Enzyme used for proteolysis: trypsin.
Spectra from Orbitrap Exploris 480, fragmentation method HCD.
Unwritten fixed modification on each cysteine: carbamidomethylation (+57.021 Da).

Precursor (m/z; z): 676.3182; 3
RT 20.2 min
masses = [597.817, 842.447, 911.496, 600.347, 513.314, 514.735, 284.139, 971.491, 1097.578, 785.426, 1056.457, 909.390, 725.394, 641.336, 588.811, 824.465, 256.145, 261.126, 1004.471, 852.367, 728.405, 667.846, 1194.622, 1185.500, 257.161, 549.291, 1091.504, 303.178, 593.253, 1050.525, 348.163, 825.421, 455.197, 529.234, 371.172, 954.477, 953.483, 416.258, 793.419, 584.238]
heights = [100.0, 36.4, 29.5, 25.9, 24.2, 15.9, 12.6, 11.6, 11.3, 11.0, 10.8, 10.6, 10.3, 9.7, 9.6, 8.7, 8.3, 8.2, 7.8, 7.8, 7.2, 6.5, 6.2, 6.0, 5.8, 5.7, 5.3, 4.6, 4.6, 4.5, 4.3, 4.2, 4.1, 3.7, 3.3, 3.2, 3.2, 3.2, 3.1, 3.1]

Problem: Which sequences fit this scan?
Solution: TGNM(+15.99)RFEGFEGGQSPLQR [99%]

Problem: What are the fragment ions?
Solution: 303.178 (y2), 416.258 (y3), 513.314 (y4), 257.161 (y4 2+), 600.347 (y5), 728.405 (y6), 785.426 (y7), 842.447 (y8), 971.491 (y9), 852.367 (b7), 909.390 (b8), 455.197 (b8 2+), 1056.457 (b9), 1185.500 (b10), 593.253 (b10 2+), 825.421 (y8-NH3), 953.483 (y9-H2O)
Apparently also in the isolation window: ASPWSVEQHLAK (2+), giving 725.394 (y6), 824.465 (y7), 911.496 (y8), 1097.578 (y9), 1194.622 (y10)